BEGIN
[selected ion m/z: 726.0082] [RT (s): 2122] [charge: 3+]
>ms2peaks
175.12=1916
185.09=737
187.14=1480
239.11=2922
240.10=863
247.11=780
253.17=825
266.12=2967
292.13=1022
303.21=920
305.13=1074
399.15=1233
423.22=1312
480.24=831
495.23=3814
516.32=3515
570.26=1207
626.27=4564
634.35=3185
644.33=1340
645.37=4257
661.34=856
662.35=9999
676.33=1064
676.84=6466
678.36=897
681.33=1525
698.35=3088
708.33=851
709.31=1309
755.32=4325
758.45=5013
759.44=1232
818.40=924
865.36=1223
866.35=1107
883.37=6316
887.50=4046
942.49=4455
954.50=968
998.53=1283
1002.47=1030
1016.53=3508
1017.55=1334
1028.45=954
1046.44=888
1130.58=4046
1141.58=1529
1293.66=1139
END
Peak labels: y2+ +RK at 303.21 | y4+ +NV at 516.32 | y5+ +E at 645.37 | y6+ +L at 758.45 | y7+ +E at 887.50 | y8+ +E at 1016.53 | y9+ +N at 1130.58 | y10+ +Y at 1293.66 | b2+ +HT at 239.11 | b4+ +QQ at 495.23 | b5+ +M at 626.27 | b6+ +E at 755.32 | b7+ +Q at 883.37 | b8+ +Y at 1046.44 | y8-H2O+ at 998.53 | b7-H2O+ at 865.36 | b7-NH3+ at 866.35 | int QY at 292.13
Sequences that fit:
#1 HTQQMEQYNEELENVRK: confident, 99%
Molecular formula: C90H142N28O33S
Monoisotopic mass: 2175.0015 Da
Mass error: +0.6 ppm
Matched intensity: 48%
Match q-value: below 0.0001

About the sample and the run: The origin of the sample is Dreissena polymorpha. The digesting enzyme was trypsin. MS/MS acquired on Q Exactive HF.